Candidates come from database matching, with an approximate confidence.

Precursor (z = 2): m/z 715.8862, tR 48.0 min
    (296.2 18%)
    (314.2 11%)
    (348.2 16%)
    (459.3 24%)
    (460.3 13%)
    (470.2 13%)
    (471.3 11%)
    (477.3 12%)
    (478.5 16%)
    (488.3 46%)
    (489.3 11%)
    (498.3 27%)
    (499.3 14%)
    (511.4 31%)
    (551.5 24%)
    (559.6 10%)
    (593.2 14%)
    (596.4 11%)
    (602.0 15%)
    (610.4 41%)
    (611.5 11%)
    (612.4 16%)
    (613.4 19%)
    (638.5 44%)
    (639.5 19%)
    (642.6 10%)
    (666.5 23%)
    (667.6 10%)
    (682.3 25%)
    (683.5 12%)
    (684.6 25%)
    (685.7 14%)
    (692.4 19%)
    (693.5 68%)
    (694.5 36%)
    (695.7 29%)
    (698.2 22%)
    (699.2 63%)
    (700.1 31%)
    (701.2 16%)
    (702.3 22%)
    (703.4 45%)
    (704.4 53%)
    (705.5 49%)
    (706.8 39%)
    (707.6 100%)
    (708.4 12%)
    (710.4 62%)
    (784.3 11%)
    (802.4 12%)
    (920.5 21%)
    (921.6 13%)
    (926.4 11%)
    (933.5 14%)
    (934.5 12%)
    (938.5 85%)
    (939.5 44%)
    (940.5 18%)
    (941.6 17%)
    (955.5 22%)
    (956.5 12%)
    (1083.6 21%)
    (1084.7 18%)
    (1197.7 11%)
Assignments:
ion	m/z
y3+ +NSK	348.2
y4+ +Y	511.4
y8+	933.5
b4+	498.3
b6+ +PD	710.4
b8+ +PL	920.5
b9+ +Y	1083.6
b10+ +N	1197.7
b6-H2O+	692.4
a4+	470.2
parent-H2O++	706.8
b8+ isotope	921.6
b9+ isotope	1084.7
Peptide call: REVLPDPLYNSK - 99%
Modified residues: none | Molecular formula: C64H103N17O20 | Precursor mass error: +0.9 ppm | Intensity explained: 19% | Backbone bonds with an ion: 5 of 11 | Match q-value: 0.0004 | Measured neutral mass: 1429.758 Da | Residues whose order the peaks leave open: R1-L4, P5-D6, P7-L8, S11-K12

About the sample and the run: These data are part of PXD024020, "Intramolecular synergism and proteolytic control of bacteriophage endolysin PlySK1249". Organisms in this study: Streptococcus agalactiae FSL S3-026 and Streptococcus dysgalactiae subsp. equisimilis SK1249. Proteolysis was carried out with trypsin. Fragment tolerance: 0.5 m/z.